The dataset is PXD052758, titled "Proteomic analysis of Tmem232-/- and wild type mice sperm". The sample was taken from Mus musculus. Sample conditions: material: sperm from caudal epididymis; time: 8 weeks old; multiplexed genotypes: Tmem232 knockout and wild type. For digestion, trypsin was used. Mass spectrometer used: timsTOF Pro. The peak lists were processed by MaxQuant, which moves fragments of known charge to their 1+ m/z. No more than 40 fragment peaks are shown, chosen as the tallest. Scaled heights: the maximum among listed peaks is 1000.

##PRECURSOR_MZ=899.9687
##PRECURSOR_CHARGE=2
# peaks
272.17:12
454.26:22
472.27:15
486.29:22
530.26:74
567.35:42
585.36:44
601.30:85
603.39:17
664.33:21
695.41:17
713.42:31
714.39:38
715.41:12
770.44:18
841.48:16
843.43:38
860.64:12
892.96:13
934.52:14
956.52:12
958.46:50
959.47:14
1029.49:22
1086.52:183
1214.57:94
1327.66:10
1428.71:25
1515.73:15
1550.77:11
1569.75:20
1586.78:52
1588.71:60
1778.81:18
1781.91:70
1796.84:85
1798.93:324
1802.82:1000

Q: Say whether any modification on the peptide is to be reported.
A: No.

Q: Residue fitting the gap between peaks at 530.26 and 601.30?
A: The match is alanine (A): gap 71.04, residue mass 71.04.

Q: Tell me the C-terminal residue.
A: R (arginine).

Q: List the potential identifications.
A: LVASTLQGADELAGSNPR
Posterior probability: 0.99

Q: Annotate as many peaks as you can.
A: y2 272.17 | b5-H2O 454.26 | b5 472.27 | y5 530.26 | b6-H2O 567.35 | b6 585.36 | y6 601.30 | y13(2+) 664.33 | b7-H2O 695.41 | b7 713.42 | y7 714.39 | b8 770.44 | b9 841.48 | y8 843.43 | b10 956.52 | y9 958.46 | y10 1029.49 | y11 1086.52 | y12 1214.57 | y13 1327.66 | y14 1428.71 | y15 1515.73 | y16-NH3 1569.75 | y16 1586.78 | prec 1798.93

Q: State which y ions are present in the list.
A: y2, y5, y6, y7, y8, y9, y10, y11, y12, y13, y14, y15 and y16.

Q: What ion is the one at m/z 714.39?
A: m/z 714.39, ion y7, the last 7 residues (LAGSNPR), charge 1+.